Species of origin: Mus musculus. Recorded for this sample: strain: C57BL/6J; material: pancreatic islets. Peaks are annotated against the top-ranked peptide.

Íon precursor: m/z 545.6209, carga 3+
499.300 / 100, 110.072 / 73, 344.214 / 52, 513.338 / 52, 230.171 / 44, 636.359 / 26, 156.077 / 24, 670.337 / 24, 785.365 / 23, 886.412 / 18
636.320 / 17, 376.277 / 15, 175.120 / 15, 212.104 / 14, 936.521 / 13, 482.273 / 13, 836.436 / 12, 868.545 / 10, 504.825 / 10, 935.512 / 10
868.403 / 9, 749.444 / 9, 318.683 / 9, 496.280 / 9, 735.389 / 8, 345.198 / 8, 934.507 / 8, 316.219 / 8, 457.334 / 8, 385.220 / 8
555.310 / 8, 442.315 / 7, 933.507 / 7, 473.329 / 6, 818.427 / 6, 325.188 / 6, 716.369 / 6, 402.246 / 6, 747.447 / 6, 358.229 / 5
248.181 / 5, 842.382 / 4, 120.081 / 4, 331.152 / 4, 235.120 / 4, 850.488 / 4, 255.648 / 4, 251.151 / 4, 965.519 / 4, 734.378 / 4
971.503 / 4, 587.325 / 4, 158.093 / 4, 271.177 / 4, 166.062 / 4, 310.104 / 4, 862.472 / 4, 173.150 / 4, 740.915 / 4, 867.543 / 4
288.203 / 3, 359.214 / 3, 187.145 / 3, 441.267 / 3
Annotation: [(175.120, "y1+ +R"), (288.203, "y2+ +L"), (402.246, "y3+ +N"), (499.300, "y4+ +P"), (636.359, "y5+ +H"), (318.683, "y5++"), (749.444, "y6+ +I"), (850.488, "y7+ +T"), (965.519, "y8+ +N(+0.98)"), (344.214, "b1+ +(+229.16)-N"), (441.267, "b2+ +P"), (555.310, "b3+ +N"), (670.337, "b4+ +N(+0.98)"), (785.365, "b5+ +N(+0.98)"), (886.412, "b6+ +T"), (158.093, "y1-NH3+"), (271.177, "y2-NH3+"), (385.220, "y3-NH3+"), (482.273, "y4-NH3+"), (868.403, "b6-H2O+"), (316.219, "a1+"), (212.104, "int PN"), (235.120, "int HP"), (251.151, "int IH"), (325.188, "int PNL"), (110.072, "imm. H"), (230.171, "whole tag")]
Top candidate: (+229.16)-NPNN(+0.98)N(+0.98)TIHPNLR
Estimated probability: 0.95
Runners-up: nothing close
Precursor error: +2.0 ppm
Matched intensity: 62%
Organism: Mus musculus